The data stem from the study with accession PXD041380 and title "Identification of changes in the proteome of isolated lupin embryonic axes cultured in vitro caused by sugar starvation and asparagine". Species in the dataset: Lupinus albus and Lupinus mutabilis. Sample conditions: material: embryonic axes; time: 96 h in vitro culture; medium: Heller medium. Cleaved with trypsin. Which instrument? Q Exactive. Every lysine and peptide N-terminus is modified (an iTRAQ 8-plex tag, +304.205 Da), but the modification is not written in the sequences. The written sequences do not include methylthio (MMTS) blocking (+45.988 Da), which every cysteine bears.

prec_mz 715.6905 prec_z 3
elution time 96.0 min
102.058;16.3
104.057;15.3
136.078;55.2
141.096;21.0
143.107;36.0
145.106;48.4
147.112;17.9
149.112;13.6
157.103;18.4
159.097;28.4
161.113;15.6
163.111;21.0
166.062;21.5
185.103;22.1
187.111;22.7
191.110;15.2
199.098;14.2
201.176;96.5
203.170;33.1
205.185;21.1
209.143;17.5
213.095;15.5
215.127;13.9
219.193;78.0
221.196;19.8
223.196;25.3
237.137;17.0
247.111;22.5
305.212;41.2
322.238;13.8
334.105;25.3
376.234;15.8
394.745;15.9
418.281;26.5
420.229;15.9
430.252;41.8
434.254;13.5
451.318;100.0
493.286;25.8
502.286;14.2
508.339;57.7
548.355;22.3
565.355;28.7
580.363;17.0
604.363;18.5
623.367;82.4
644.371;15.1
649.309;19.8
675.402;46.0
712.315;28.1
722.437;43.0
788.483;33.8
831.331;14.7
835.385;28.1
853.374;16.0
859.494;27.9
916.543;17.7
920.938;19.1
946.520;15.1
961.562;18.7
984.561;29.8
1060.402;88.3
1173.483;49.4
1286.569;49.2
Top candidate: CFDDNDIIHVN(deam)GK (prob. 99%)
PTMs: deamidation on N11
Elemental formula: C78[13C]14H145N23[15N]2O29S2
Theoretical neutral mass: 2144.0492 Da
Error: +0.2 ppm
Intensity explained: 33%
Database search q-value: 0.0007
Residues whose order the peaks leave open: C1-D4, N5-D6
Fragment annotation: 305.212 (whole tag), 430.252 (y5^2), 451.318 (y1), 508.339 (y2), 623.367 (y3), 712.315 (b9^2), 722.437 (y4), 831.331 (b4), 859.494 (y5), 1060.402 (b6), 1173.483 (b7), 1286.569 (b8)